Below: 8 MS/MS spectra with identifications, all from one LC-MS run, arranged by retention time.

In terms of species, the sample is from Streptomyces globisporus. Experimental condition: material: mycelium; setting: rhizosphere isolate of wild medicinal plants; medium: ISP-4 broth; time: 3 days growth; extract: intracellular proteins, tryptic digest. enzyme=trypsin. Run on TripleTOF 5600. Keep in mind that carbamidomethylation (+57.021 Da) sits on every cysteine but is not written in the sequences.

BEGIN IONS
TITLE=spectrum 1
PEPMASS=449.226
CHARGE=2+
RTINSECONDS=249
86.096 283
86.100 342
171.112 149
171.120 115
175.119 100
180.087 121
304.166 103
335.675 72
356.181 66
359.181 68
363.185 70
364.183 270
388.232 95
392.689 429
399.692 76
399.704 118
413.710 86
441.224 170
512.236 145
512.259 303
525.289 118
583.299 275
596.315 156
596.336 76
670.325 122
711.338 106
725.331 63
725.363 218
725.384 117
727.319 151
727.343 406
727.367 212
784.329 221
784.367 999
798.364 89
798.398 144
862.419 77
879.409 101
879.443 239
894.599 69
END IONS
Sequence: LGGSAAHER
Confidence in the match: near certain
Matched peaks: [(86.096, "immonium L/I"), (171.112, "b2"), (175.119, "y1"), (304.166, "y2"), (364.183, "y7^2+"), (392.689, "y8^2+"), (441.224, "y3"), (512.259, "y4"), (583.299, "y5"), (670.325, "y6"), (727.343, "y7"), (784.367, "y8")]

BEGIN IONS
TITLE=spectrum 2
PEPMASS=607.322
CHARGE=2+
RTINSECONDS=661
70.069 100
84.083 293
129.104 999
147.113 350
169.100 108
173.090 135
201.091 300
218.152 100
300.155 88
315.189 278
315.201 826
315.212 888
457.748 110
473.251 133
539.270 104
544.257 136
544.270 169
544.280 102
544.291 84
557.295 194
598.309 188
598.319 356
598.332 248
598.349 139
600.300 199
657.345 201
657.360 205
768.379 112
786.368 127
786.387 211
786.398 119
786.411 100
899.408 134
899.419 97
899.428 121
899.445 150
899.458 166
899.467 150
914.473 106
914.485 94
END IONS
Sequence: EAVKELGGDPAK
Confidence in the match: near certain
Matched peaks: [(147.113, "y1"), (173.090, "a2"), (201.091, "b2"), (218.152, "y2"), (300.155, "b3"), (315.201, "y3"), (457.748, "y9^2+"), (544.270, "y6"), (557.295, "b5"), (598.319, "precursor-H2O^2+"), (657.360, "y7"), (768.379, "y8-H2O"), (786.398, "y8"), (899.445, "b9"), (914.485, "y9")]

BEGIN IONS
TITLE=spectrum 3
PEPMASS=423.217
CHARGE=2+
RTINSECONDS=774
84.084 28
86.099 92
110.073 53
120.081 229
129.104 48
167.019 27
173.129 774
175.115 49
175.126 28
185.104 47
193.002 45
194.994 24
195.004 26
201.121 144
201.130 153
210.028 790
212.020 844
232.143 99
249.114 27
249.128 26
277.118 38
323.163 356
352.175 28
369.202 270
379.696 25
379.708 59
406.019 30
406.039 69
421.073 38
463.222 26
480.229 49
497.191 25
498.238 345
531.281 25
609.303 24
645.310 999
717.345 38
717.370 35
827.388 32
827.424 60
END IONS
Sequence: SLFEHGR
Confidence in the match: near certain
Matched peaks: [(86.099, "immonium L/I"), (110.073, "immonium H"), (120.081, "immonium F"), (173.129, "a2"), (201.121, "b2"), (232.143, "y2"), (277.118, "int(FE)"), (323.163, "y5^2+"), (352.175, "y3-NH3"), (369.202, "y3"), (379.696, "y6^2+"), (480.229, "y4-H2O"), (498.238, "y4"), (645.310, "y5")]

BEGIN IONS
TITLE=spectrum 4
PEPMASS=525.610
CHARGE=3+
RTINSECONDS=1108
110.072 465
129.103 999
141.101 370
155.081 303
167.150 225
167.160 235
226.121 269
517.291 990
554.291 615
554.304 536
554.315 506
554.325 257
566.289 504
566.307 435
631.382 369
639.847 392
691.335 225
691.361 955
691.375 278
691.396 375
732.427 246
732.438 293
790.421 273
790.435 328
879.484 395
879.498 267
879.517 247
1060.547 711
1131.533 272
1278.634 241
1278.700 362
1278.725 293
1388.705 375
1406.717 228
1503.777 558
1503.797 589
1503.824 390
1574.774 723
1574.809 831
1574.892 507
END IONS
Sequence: APQFAGGGVVHGPQPR
Confidence in the match: near certain
Matched peaks: [(110.072, "immonium H"), (141.101, "a2"), (554.304, "y5"), (566.307, "y12^2+"), (639.847, "y13^2+"), (691.361, "y6"), (790.435, "y7"), (1060.547, "y11"), (1406.717, "y14"), (1503.777, "y15"), (1574.809, "precursor")]

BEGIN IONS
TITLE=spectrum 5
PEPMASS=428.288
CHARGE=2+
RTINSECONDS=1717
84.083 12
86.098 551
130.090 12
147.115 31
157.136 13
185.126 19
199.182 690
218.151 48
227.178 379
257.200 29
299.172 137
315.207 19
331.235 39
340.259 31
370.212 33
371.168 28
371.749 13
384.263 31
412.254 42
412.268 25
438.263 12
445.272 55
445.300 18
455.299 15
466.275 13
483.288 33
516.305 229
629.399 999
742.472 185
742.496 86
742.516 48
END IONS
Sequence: LLLANLAK
Confidence in the match: near certain
Matched peaks: [(86.098, "immonium L/I"), (147.115, "y1"), (199.182, "a2"), (218.151, "y2"), (227.178, "b2"), (299.172, "int(LAN)"), (315.207, "y6^2+"), (331.235, "y3"), (340.259, "b3"), (370.212, "int(ANLA)"), (371.749, "y7^2+"), (412.254, "int(LLAN)"), (445.272, "y4"), (516.305, "y5"), (629.399, "y6"), (742.472, "y7")]

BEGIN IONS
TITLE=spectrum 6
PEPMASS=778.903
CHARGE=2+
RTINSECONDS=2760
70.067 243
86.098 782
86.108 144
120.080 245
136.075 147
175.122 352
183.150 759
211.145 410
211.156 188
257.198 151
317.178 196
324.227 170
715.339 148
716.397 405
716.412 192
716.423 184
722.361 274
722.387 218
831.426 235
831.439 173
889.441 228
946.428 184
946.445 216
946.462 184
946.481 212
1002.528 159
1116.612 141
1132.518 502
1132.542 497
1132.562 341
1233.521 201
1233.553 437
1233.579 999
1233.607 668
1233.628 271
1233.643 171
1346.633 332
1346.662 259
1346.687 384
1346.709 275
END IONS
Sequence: LPLTWDDLEWIR
Confidence in the match: near certain
Matched peaks: [(70.067, "immonium P"), (86.098, "immonium L/I"), (175.122, "y1"), (183.150, "a2"), (211.145, "b2"), (324.227, "b3"), (716.412, "y5"), (722.361, "y11^2+"), (831.439, "y6"), (946.462, "y7"), (1132.542, "y8"), (1233.579, "y9"), (1346.662, "y10")]

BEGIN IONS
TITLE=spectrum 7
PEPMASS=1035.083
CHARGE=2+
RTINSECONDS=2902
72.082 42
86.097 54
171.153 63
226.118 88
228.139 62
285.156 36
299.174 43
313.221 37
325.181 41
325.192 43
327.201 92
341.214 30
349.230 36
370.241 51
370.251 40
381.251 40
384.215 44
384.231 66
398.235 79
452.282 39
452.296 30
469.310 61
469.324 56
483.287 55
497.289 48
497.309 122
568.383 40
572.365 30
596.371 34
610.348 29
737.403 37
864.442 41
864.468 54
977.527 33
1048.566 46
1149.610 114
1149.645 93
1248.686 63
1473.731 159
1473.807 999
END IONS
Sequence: VVAGIGVPQVTAIYEAALAAR
Confidence in the match: very likely
Matched peaks: [(72.082, "immonium V"), (86.097, "immonium L/I"), (226.118, "int(PQ)"), (327.201, "b4"), (341.214, "int(VAGI)"), (469.310, "a6"), (497.309, "b6"), (596.371, "b7"), (610.348, "int(PQVTAI)"), (737.403, "y14^2+"), (864.468, "y8"), (977.527, "y9"), (1048.566, "y10"), (1149.610, "y11"), (1248.686, "y12"), (1473.807, "y14")]

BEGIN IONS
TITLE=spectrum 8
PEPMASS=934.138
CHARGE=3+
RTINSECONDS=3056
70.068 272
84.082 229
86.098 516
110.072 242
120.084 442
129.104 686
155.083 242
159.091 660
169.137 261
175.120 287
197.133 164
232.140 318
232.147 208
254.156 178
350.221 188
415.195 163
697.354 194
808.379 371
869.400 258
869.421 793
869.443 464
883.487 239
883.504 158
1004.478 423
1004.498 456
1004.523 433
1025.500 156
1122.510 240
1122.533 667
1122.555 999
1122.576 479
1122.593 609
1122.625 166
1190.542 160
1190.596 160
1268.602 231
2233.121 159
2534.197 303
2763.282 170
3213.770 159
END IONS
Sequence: IVHVDEDPVWLDLFPGVPAWAPDGR
Confidence in the match: very likely
Matched peaks: [(70.068, "immonium P"), (86.098, "immonium L/I"), (110.072, "immonium H"), (159.091, "immonium W"), (175.120, "y1"), (232.140, "y2"), (350.221, "b3"), (415.195, "int(WLD)"), (808.379, "b7"), (869.421, "y8"), (1004.498, "b9"), (1025.500, "y10"), (1122.576, "y11"), (1190.596, "b10")]